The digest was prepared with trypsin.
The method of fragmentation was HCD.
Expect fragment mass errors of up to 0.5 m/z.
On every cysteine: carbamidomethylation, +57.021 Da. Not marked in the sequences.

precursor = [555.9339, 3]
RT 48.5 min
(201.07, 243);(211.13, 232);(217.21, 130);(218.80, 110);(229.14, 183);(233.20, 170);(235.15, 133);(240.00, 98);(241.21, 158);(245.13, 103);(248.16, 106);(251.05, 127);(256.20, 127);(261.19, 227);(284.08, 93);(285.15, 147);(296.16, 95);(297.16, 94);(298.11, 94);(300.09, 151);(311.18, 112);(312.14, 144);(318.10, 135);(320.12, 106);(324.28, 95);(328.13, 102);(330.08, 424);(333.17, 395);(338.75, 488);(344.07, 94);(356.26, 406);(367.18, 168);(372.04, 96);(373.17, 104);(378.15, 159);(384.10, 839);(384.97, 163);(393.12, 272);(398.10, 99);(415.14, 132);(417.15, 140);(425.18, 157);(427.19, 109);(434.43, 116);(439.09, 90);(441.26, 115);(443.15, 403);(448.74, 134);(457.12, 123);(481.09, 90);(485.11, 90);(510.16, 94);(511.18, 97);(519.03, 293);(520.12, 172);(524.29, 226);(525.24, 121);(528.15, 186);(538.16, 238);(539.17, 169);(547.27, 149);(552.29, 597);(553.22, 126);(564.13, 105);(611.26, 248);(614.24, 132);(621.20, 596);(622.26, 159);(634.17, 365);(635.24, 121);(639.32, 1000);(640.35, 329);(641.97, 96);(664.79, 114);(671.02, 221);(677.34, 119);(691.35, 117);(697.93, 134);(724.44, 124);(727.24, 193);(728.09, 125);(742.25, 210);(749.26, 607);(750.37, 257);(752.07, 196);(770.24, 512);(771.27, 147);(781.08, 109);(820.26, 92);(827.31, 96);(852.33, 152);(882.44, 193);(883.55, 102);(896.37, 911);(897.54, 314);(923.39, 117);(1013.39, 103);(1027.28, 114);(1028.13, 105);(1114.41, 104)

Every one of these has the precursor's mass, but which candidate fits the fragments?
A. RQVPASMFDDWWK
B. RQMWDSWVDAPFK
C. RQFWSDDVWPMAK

Choice A, RQVPASMFDDWWK.

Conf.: 99%
Assigned peaks:
| m/z | ion |
|---|---|
| 241.21 | b4²⁺ |
| 285.15 | b2 |
| 320.12 | b6²⁺ |
| 333.17 | y2 |
| 356.26 | a3 |
| 367.18 | b3-NH3 |
| 384.10 | b3 |
| 384.97 | b3+i |
| 448.74 | y6²⁺ |
| 552.29 | b5 |
| 553.22 | b5+i |
| 634.17 | y4 |
| 635.24 | y4+i |
| 639.32 | b6 |
| 640.35 | b6+i |
| 641.97 | y10²⁺ |
| 691.35 | y11²⁺ |
| 749.26 | y5 |
| 750.37 | y5+i |
| 770.24 | b7 |
| 771.27 | b7+i |
| 896.37 | y6 |
| 897.54 | y6+i |
| 1027.28 | y7 |
| 1114.41 | y8 |